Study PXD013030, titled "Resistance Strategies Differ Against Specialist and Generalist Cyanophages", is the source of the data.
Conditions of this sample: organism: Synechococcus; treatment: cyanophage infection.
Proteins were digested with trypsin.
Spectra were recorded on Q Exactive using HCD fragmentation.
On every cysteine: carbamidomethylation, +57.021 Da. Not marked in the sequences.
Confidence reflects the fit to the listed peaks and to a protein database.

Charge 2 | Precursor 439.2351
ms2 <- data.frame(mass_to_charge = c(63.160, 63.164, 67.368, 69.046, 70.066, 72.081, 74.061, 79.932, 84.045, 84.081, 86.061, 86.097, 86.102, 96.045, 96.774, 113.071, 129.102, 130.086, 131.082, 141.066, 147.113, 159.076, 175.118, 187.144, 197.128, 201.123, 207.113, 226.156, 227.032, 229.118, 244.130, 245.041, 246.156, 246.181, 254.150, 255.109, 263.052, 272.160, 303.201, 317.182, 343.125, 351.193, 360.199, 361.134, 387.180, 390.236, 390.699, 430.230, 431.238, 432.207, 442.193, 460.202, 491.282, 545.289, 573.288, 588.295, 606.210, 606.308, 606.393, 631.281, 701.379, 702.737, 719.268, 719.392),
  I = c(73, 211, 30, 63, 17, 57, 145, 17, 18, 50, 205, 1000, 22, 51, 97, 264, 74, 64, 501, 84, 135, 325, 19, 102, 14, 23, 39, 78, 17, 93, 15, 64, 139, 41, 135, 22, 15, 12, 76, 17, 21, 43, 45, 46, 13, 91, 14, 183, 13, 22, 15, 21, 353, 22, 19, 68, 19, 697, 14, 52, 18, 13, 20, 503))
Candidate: GTLDTSGVK
P(correct): 99%
Modified residues: none | Elemental formula: C36H64N10O15 | Calculated mass: 876.4553 Da | Precursor mass error: +0.4 ppm | Intensity explained: 72% | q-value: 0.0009 | Neutral mass: 876.456 Da
Fragment annotation: Imm-V (72.08); Imm-T (74.06); Imm-K-NH3 (84.08); Imm-L/I (86.10); y1-H2O (129.10); y1-NH3 (130.09); a2 (131.08); b2-H2O (141.07); y1 (147.11); b2 (159.08); internal-LD-CO (201.12); internal-LD (229.12); internal-SGV (244.13); y2 (246.18); b3-H2O (254.15); b3 (272.16); y3 (303.20); y7-H2O++ (351.19); y7++ (360.20); internal-DTSG (361.13); y4 (390.24); precursor-H2O++ (430.23); y5 (491.28); y6-H2O (588.30); y6 (606.31); y7-H2O (701.38); y7 (719.39)